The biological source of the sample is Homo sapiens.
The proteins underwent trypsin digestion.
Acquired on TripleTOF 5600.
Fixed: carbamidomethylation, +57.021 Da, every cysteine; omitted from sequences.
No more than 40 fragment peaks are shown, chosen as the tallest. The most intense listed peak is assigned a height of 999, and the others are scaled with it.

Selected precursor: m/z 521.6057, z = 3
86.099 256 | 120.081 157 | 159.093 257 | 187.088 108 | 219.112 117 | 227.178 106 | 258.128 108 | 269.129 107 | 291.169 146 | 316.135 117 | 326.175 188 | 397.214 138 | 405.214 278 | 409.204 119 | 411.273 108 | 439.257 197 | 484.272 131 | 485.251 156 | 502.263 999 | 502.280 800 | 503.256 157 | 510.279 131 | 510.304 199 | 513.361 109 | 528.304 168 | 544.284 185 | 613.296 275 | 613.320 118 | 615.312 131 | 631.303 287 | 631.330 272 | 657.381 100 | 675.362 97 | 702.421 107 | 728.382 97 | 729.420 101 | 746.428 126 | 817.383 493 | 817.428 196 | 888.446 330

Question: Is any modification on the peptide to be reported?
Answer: No, none to report.

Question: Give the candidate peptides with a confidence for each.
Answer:
1. ETIIAFAWEPNGSK, probability 0.99

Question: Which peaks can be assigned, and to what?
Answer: 502.26 is y5; 817.38 is y7; 631.30 is y6; 405.21 is y4; 613.30 is y6-H2O; 159.09 is immonium W; 86.10 is immonium L/I; 439.26 is b4-H2O; 326.18 is b3-H2O; 528.30 is b5; 120.08 is immonium F; 291.17 is y3; 219.11 is int AF; 675.36 is b6

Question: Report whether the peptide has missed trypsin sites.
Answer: None were missed.

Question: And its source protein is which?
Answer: Eukaryotic translation initiation factor 3 subunit B (EIF3B, P55884), residues 563 to 576.

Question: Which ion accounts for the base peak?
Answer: Peak at m/z 502.263, assigned y5: the last 5 residues (PNGSK), charge 1+.

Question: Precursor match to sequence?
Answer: The calculated value is m/z 521.5998, and the resulting error is +11.3 ppm.